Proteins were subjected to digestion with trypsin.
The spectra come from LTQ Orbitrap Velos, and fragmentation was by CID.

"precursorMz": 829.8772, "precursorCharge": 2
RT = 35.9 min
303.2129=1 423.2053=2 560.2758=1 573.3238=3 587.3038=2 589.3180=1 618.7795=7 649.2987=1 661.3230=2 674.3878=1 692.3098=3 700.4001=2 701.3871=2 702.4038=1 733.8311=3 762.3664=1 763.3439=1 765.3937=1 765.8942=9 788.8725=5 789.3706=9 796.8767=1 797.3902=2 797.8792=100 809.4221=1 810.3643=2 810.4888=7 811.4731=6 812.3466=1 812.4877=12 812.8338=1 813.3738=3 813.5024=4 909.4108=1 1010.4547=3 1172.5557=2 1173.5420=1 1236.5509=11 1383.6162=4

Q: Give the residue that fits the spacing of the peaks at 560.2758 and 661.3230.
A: A difference of 101.0472 is observed; it matches threonine (T), residue mass 101.0477.

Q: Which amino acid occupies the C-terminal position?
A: Arginine, R.

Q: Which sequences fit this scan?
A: KM(+15.99)FPETM(+15.99)TTQQER
Conf.: near certain, 99%

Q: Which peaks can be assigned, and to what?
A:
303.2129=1[?] 423.2053=2[b3] 560.2758=1[y4] 573.3238=3[?] 587.3038=2[?] 589.3180=1[?] 618.7795=7[y10^2] 649.2987=1[b5] 661.3230=2[y5] 674.3878=1[?] 692.3098=3[y11^2] 700.4001=2[?] 701.3871=2[?] 702.4038=1[?] 733.8311=3[?] 762.3664=1[y6] 763.3439=1[?] 765.3937=1[?] 765.8942=9[?] 788.8725=5[?] 789.3706=9[?] 796.8767=1[?] 797.3902=2[?] 797.8792=100[precursor-CH4SO^2] 809.4221=1[?] 810.3643=2[?] 810.4888=7[?] 811.4731=6[?] 812.3466=1[?] 812.4877=12[?] 812.8338=1[?] 813.3738=3[?] 813.5024=4[?] 909.4108=1[y7] 1010.4547=3[y8] 1172.5557=2[y10-CH4SO] 1173.5420=1[?] 1236.5509=11[y10] 1383.6162=4[y11]

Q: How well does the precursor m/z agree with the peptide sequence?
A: Error in ppm: -2.5 (calculated m/z 829.8793).

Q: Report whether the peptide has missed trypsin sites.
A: Missed sites: 1, after K1.

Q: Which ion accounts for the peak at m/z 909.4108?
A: What appears at m/z 909.4108 is y7, namely the last 7 residues (MTTQQER), charge 1+.